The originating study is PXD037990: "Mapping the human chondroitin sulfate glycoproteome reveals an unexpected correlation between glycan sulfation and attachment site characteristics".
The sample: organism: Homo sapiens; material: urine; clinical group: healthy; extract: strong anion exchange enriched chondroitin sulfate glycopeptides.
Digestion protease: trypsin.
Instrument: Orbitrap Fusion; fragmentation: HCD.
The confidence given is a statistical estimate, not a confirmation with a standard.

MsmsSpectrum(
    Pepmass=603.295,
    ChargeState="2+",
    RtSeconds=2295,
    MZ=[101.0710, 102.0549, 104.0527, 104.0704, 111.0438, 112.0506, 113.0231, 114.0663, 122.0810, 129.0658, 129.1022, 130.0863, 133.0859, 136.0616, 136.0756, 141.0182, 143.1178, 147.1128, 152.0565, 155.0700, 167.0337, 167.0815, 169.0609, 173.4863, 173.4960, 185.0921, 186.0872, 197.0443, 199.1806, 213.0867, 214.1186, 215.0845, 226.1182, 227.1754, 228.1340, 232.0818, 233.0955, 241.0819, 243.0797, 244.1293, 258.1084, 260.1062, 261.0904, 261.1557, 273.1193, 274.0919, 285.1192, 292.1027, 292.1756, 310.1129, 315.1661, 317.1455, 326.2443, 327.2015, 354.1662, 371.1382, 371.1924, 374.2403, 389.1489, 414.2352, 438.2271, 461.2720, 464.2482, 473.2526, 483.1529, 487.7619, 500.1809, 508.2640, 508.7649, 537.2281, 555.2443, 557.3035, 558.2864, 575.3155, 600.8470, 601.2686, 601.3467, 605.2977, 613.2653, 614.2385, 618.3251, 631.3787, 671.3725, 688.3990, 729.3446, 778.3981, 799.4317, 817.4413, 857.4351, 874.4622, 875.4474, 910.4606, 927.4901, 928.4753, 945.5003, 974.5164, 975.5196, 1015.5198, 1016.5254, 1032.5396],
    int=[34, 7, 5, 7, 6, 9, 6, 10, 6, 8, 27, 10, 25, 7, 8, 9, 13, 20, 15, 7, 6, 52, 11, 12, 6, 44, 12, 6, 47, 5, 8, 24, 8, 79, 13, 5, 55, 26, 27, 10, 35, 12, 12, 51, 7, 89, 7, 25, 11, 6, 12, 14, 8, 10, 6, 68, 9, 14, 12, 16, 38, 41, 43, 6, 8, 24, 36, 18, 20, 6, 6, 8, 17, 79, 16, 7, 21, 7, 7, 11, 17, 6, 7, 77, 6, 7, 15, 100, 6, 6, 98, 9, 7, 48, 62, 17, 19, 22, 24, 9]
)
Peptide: EMQELNSLNK [secure, 99%]
Mods: none
Formula: C49H84N14O19S
Matched intensity: 47%
Matched peaks: y7 at 817.4413, y5 at 575.3155, y6 at 688.3990, b3-H2O at 371.1382, y8 at 945.5003, a2 at 233.0955, y2 at 261.1557, y8-NH3 at 928.4753, y8-H2O(2+) at 464.2482, y4 at 461.2720, b4-H2O at 500.1809, int. QE at 258.1084, Q immonium at 101.0710, y1-H2O at 129.1022, b2-H2O at 243.0797, y1 at 147.1128, y5-NH3 at 558.2864, y7-H2O at 799.4317, y3 at 374.2403, int. LN at 228.1340, b3 at 389.1489, b2 at 261.0904, int. MQ at 260.1062, int. LNS at 315.1661, y2-NH3 at 244.1293, y1-NH3 at 130.0863, int. QEL at 371.1924, y5-H2O at 557.3035, a1 at 102.0549, y6-NH3 at 671.3725, b5-H2O at 613.2653, y8-H2O at 927.4901, y8(2+) at 473.2526, M immonium at 104.0527